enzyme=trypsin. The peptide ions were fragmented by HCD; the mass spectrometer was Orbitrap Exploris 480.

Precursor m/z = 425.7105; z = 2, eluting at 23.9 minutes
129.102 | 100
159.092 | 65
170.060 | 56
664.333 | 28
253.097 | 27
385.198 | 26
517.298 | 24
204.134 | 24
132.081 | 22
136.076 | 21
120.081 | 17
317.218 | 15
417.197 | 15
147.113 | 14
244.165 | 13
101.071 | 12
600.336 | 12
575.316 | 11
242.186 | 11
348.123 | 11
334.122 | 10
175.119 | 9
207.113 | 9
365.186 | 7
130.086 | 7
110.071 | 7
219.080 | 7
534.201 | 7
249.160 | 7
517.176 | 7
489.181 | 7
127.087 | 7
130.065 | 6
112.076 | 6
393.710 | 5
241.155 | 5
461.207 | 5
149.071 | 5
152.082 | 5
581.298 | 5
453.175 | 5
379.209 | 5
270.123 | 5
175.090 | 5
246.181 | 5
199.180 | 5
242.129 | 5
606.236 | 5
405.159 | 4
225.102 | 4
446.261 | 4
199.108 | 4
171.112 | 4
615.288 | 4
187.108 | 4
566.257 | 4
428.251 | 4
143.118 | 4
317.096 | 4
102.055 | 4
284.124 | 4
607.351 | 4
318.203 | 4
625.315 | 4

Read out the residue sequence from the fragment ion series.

Precursor: m/z 425.7105; charge: 2+; neutral mass: 849.406 Da.

From the C-terminus, the y series, with water plus one proton (19.018) as its origin:
y2 204.134: +185.116 = possibly G + K (order not shown)
y3 317.218: +113.084 = L/I
y4 446.261: +129.043 = E
y5 517.298: +71.037 = A
y6 664.333: +147.035 = M(+15.99)
From the last y ion to the whole peptide (MH+): 186.08 = W

b series, N-terminal end first, starting from the mass of a proton (1.007):
b2 334.122: +333.115 = possibly M(+15.99) + W (order not shown)
b3 405.159: +71.037 = A
b4 534.201: +129.042 = E
Last b -> MH+ - H2O (whole peptide): 298.20 = a gap, not read here

Together the steps give WM[+15.9949]AEL<gap 185.116>, with each open stretch written as its mass. Mass does not tell L from I, so L stands for either.

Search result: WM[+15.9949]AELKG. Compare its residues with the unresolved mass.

The gap of 185.116 is KG, calculated 185.116.
Whole peptide: calculated 849.405 Da, measured 849.406.

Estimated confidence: 0.99
Fragment ions:
204.13: y2
317.22: y3
446.26: y4
517.30: y5
664.33: y6
334.12: b2
405.16: b3
534.20: b4
187.11: y2-NH3
428.25: y4-H2O
600.34: y6-CH4SO
270.12: b2-CH4SO
393.71: p-CH4SO²⁺
417.20: p-NH3²⁺
348.12: M[+15.9949]AE internal
461.21: M[+15.9949]AEL internal
102.06: immonium E
159.09: immonium W